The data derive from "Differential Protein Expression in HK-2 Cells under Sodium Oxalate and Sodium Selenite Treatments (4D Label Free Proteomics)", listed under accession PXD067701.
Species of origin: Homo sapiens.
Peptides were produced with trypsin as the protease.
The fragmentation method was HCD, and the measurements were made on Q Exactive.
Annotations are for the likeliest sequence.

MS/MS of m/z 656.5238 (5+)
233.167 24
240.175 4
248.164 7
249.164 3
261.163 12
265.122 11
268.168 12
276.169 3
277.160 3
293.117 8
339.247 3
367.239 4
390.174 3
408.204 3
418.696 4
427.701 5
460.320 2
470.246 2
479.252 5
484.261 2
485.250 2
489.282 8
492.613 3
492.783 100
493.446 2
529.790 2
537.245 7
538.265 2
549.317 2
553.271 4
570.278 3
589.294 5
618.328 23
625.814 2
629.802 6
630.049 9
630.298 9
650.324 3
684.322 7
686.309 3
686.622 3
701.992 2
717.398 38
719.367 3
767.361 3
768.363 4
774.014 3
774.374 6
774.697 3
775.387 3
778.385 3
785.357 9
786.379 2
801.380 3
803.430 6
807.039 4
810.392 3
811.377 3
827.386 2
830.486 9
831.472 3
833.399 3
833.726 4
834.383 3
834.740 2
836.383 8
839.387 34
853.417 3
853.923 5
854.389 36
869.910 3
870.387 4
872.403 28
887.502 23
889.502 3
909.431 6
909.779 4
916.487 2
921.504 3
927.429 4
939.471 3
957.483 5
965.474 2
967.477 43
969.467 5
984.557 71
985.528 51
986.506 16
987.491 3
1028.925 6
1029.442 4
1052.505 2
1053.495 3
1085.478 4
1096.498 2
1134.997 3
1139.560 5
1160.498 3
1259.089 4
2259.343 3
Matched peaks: 248.164 = y2, 460.320 = y4, 921.504 = y8, 529.790 = y9^2, 801.380 = y13^2, 869.910 = y14^2, 927.429 = y15^2, 1052.505 = y17^2, 701.992 = y17^3, 1160.498 = y19^2, 774.014 = y19^3, 807.039 = y20^3, 839.387 = y21^3, 909.431 = y23^3, 261.163 = b2, 553.271 = b4, 650.324 = b5, 1053.495 = b17^2, 233.167 = a2
Putative peptide: FLYEPLPVESHLDHC[Carbamidomethyl]MHDHFNAEIVTK (prob. 0.90)
Modified residues: carbamidomethylation on C15; Chemical formula: C148H216N38O43S2; Calculated monoisotopic mass: 3277.5325 Da; Error: +15.3 ppm; Matched intensity: 15%; Protein's organism: Homo sapiens; Neutral mass: 3277.583 Da; Order taken from the database: F1-L2, Y3-E4, E9-S10, H11-L12, C15-H17, F20-E23, I24-V25, T26-K27